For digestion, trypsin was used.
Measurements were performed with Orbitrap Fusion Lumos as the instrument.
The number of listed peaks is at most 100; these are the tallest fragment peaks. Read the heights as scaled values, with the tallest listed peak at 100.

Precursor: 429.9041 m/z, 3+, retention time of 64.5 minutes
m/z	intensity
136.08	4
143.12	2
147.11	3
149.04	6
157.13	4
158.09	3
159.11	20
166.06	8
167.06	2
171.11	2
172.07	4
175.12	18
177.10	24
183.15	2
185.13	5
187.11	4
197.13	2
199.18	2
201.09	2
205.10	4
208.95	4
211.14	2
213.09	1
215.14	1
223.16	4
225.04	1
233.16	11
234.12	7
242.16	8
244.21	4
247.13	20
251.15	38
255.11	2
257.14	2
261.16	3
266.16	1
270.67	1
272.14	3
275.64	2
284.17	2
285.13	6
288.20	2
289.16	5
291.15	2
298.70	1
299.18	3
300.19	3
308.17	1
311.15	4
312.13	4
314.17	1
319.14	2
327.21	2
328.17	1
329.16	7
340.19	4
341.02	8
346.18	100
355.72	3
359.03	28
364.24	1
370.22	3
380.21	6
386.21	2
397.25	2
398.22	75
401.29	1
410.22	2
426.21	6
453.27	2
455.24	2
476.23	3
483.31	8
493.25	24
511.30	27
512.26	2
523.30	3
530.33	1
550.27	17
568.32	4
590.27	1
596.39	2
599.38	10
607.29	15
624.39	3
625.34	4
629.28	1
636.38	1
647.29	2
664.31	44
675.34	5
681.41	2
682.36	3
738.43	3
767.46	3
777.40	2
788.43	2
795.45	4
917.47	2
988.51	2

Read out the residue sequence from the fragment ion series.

The neutral mass of the precursor (m/z 429.9041, 3+) is 1286.690 Da.

y fragments, read from the C-terminus, starting with one water and one proton (19.018):
y1 175.12: +156.10 = R
y2 289.16: +114.04 = N
y3 346.18: +57.02 = G
y4 493.25: +147.07 = F
y5 550.27: +57.02 = G
y6 607.29: +57.02 = G
y7 664.31: +57.02 = G
y8 777.40: +113.09 = L/I
Delta (MH+ - last y): 510.30 = an unresolved gap

b-ion ladder, read starting at the N-terminus, from a single proton (1.007):
b2 251.15: +250.14 = a gap consistent with H + L/I
b3 398.22: +147.07 = F
b4 511.30: +113.08 = L/I
b5 624.39: +113.09 = L/I
b6 681.41: +57.02 = G
b7 738.43: +57.02 = G
b8 795.45: +57.02 = G

Sequence with mass gaps: <250.14>FLLGGGFGNR. Read L as L or I.

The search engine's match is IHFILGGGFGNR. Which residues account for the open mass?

IH accounts for the 250.14 gap (calc. 250.143).
Whole peptide: calculated 1286.688 Da, measured 1286.690.

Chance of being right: 0.99
Marked peaks: int LG-CO at 143.12, y1-NH3 at 158.09, int LG at 171.11, int GN at 172.07, y1 at 175.12, int GF-CO at 177.10, int GF at 205.10, a2 at 223.16, int FI-CO at 233.16, y4^2 at 247.13, b2 at 251.15, int HF-CO at 257.14, int FI at 261.16, y2-NH3 at 272.14, y5^2 at 275.64, int HF at 285.13, y2 at 289.16, int FGN at 319.14, y3-H2O at 328.17, y3-NH3 at 329.16, y3 at 346.18, a3 at 370.22, b3-H2O at 380.21, b3 at 398.22, y4-NH3 at 476.23, a4 at 483.31, y4 at 493.25, b4 at 511.30, y5 at 550.27, y6-NH3 at 590.27, a5 at 596.39, y6 at 607.29, b5 at 624.39, y7-NH3 at 647.29, y7 at 664.31, b6 at 681.41, b7 at 738.43, a8 at 767.46, y8 at 777.40, b8 at 795.45